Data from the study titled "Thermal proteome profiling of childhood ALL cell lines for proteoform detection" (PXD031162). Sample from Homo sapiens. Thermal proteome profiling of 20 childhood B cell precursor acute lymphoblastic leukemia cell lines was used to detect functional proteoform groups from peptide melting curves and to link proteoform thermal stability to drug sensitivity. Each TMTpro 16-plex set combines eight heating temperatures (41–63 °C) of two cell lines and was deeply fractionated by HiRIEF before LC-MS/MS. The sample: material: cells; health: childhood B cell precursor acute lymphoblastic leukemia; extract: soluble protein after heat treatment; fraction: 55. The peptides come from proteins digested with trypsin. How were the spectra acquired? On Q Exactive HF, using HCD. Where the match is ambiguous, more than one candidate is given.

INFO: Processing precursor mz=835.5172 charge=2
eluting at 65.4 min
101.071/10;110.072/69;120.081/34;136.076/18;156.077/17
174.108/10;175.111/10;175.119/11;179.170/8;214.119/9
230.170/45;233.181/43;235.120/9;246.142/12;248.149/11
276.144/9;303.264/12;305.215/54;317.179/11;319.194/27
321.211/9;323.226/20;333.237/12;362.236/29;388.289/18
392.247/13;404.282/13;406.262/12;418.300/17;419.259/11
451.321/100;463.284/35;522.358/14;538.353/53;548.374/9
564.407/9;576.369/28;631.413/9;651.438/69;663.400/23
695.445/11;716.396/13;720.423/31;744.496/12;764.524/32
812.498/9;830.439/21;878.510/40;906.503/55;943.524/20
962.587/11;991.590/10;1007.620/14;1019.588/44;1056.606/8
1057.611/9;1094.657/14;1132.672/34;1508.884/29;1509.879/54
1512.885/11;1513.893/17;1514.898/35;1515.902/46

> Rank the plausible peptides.
1. [+304.2071]-GTLSGWILSK[+304.2071] (very likely)

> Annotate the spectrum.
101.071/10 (unknown);110.072/69 (unknown);120.081/34 (unknown);136.076/18 (unknown);156.077/17 (unknown)
174.108/10 (unknown);175.111/10 (unknown);175.119/11 (unknown);179.170/8 (unknown);214.119/9 (unknown)
230.170/45 (unknown);233.181/43 (unknown);235.120/9 (unknown);246.142/12 (unknown);248.149/11 (unknown)
276.144/9 (unknown);303.264/12 (unknown);305.215/54 (intact tag);317.179/11 (unknown);319.194/27 (unknown)
321.211/9 (unknown);323.226/20 (unknown);333.237/12 (unknown);362.236/29 (b1);388.289/18 (unknown)
392.247/13 (unknown);404.282/13 (unknown);406.262/12 (unknown);418.300/17 (unknown);419.259/11 (unknown)
451.321/100 (y1);463.284/35 (b2);522.358/14 (unknown);538.353/53 (y2);548.374/9 (a3)
564.407/9 (unknown);576.369/28 (b3);631.413/9 (unknown);651.438/69 (y3);663.400/23 (b4)
695.445/11 (unknown);716.396/13 (unknown);720.423/31 (b5);744.496/12 (unknown);764.524/32 (y4)
812.498/9 (unknown);830.439/21 (unknown);878.510/40 (a6);906.503/55 (b6);943.524/20 (unknown)
962.587/11 (unknown);991.590/10 (a7);1007.620/14 (y6);1019.588/44 (b7);1056.606/8 (unknown)
1057.611/9 (unknown);1094.657/14 (y7);1132.672/34 (b8);1508.884/29 (unknown);1509.879/54 (unknown)
1512.885/11 (unknown);1513.893/17 (unknown);1514.898/35 (unknown);1515.902/46 (unknown)

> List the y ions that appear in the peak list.
y1, y2, y3, y4, y6 and y7.